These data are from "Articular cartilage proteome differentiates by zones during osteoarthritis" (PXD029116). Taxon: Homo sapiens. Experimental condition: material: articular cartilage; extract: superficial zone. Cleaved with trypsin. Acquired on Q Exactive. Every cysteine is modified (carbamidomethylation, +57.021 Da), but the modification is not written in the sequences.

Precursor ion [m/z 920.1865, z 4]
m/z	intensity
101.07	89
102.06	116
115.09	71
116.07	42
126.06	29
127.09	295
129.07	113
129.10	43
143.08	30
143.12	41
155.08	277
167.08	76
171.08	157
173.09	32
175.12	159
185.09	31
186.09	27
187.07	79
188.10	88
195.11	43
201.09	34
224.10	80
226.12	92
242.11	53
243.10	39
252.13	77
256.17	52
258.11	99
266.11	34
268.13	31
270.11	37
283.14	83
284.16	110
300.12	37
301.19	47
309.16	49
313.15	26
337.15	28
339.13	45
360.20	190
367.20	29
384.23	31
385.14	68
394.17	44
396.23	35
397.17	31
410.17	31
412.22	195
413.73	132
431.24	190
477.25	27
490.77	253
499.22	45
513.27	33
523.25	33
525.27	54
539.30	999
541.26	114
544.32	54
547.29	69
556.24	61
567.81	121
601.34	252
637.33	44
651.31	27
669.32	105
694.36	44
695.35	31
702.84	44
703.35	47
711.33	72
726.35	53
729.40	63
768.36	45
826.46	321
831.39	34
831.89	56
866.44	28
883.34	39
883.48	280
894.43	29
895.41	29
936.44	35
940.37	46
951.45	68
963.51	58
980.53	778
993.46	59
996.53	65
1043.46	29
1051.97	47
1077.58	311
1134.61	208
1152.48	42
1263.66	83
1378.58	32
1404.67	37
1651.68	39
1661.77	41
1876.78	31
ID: AGEP[Oxidation]GLQGPAGPP[Oxidation]GEKGEPGDDGPSGAEGPPGPQGLAGQR
Probability correct: 0.65
Peaks accounted for:
  539.30 y11++
  980.53 y10+
  826.46 y8+
  1077.58 y11+
  127.09 int GP-CO
  883.48 y9+
  155.08 int GP
  490.77 y10++
  601.34 y6+
  1134.61 y12+
  412.22 int P[Oxidation]GLQ
  360.20 y3+
  431.24 y4+
  175.12 y1+
  171.08 int P[Oxidation]G
  413.73 y8++
  567.81 y12++
  102.06 imm E
  541.26 b6+
  129.07 b2+
  284.16 int P[Oxidation]GL
  669.32 b7+
  258.11 b3+
  226.12 int PQ
  101.07 a2+
  283.14 int QGP
  1263.66 y13+
  224.10 int GPS-H2O
  187.07 int GE
  252.13 int GPP
  167.08 int PS-H2O
  385.14 int PGDD
  951.45 b11+
  729.40 y7+
  963.51 y10-NH3+
  831.89 b18++ M+1
  544.32 y5+
  525.27 int PP[Oxidation]GEK
  242.11 int GPS
  726.35 b8+
  309.16 int GPPG
  1051.97 b23++
  499.22 int PSGAEG
  195.11 int PP
  243.10 int EP[Oxidation]
  270.11 int PGD
  300.12 int GEP[Oxidation]
  396.23 int LQGP
  201.09 int AE
  831.39 b18++
  523.25 b6-H2O+
  513.27 a6+
  173.09 int AE-CO
  397.17 int PP[Oxidation]GE
  185.09 int PS
  268.13 int GPP[Oxidation]
  410.17 b5-H2O+
  143.08 int P[Oxidation]G-CO
  1043.46 b23-NH3++
  894.43 b10+
  866.44 y9-NH3+
  477.25 int PPGPQ
  651.31 b7-H2O+
  186.09 int QG
  313.15 int PSGA